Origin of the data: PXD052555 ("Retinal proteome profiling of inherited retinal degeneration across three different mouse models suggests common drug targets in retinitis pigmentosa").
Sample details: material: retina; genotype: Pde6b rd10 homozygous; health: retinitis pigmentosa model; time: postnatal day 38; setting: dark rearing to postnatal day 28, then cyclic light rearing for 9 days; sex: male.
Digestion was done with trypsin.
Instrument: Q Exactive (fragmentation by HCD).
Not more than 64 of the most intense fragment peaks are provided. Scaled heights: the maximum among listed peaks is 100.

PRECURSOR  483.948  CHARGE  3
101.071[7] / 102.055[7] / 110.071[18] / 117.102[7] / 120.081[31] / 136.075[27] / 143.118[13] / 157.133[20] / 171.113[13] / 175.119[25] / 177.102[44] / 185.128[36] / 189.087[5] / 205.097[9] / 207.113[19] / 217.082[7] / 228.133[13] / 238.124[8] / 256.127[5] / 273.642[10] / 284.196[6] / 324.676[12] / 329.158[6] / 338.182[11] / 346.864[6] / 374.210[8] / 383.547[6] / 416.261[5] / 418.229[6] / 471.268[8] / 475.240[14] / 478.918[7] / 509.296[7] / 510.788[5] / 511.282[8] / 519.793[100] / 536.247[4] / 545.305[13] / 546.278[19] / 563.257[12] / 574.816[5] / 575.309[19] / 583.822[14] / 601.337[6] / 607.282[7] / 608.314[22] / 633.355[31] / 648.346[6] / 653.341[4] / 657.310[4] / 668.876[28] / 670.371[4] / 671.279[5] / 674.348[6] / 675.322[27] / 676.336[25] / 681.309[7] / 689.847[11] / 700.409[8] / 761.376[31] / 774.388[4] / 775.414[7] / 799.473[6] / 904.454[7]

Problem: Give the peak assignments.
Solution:
imm(Q) 101.07
a2 157.13
y1 175.12
b2 185.13
int PGT 256.13
b3 284.20
y9++ 471.27
y10-H2O++ 510.79
y10-NH3++ 511.28
y10++ 519.79
y11-H2O++ 574.82
y11-NH3++ 575.31
y11++ 583.82
y12++ 633.36
y6-NH3 653.34
y13++ 668.88
y6 670.37

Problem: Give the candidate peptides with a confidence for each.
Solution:
1. IAVQPGTLGPQGRR (0.99)
Likely co-fragmented peptide: AYGRDIVEAHYR (3+, m/z 483.91): y2 338.18, y3 475.24, y4 546.28, b5 563.26, y5 675.32, b6 676.34, y6 774.39, b7 775.41, b8 904.45